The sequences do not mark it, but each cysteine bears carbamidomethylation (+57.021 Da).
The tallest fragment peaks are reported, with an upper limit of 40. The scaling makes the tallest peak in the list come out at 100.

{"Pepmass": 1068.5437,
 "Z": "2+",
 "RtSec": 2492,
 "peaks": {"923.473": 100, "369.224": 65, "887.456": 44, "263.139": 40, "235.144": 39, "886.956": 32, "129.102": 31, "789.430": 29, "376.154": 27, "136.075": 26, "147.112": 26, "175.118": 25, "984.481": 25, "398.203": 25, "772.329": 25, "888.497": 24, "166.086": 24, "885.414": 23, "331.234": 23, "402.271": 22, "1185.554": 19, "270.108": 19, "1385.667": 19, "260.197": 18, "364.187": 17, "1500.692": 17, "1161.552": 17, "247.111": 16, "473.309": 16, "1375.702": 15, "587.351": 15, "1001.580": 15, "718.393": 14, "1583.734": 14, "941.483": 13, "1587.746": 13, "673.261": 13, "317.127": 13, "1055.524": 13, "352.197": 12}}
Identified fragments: y1 +K 147.112, y2 +L 260.197, y3 +A 331.234, y4 +A 402.271, y5 +A 473.309, y6 +N 587.351, y7 +M 718.393, y8 +A 789.430, y9 +V 888.497, y10 +L 1001.580, y13 +CDV 1375.702, y17(2+) 886.956, b2 +VY 263.139, b3 +T 364.187, y1-H2O 129.102, a2 235.144, internal PGD 270.108, internal AMN 317.127, internal PGDK 398.203, internal PGDKCD 673.261, Imm-Y 136.075, y17(2+) isotope 887.456
ID: VYTPGDKCDVLVAMNAAALK
Confidence: very high
Mods: only the fixed ones
Elemental formula: C93H154N24O29S2
Precursor mass error: -1.2 ppm
Explained intensity: 52%
Backbone bonds with an ion: 13 of 19
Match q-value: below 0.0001
Observed mass: 2135.073 Da
Stretches of unproven order: V1-Y2, P4-K7, C8-V10

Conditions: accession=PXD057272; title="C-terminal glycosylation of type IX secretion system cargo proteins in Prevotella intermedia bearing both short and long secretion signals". The sample was taken from Prevotella intermedia ATCC 25611 = DSM 20706. Proteolytic enzyme: trypsin. The data come from Orbitrap Fusion Lumos.